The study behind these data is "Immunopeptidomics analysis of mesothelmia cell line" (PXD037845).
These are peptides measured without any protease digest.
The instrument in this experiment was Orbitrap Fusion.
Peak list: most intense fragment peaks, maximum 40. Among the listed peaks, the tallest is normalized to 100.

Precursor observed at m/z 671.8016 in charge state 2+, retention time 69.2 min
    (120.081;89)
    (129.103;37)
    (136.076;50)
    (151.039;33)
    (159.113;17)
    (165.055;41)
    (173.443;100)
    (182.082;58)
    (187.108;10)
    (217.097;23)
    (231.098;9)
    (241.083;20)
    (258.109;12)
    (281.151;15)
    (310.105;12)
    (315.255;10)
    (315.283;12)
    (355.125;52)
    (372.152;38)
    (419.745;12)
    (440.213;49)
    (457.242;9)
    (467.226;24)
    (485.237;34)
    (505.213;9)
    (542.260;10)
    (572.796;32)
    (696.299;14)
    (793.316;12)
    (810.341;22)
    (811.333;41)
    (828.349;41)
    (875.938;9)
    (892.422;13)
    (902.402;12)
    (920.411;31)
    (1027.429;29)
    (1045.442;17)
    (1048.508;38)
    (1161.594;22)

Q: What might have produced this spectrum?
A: QENIGNGDFSVY (99%)

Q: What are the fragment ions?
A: 120.081 Imm-F | 182.082 y1 | 355.125 b3-17 | 136.076 Imm-Y | 828.349 b8 | 372.152 b3 | 485.237 b4 | 467.226 b4-18 | 810.341 b8-18 | 241.083 b2-17 | 159.113 internal-SV-28 | 281.151 y2 | 696.299 b7-17 | 258.109 b2 | 187.108 internal-SV | 542.260 b5 | 457.242 a4

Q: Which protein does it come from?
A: Hypoxia-inducible factor 1-alpha inhibitor (HIF1AN, Q9NWT6), residues 82 to 93.

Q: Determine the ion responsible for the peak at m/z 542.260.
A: The m/z 542.260 peak is b5, meaning the first 5 residues (QENIG), charge 1+.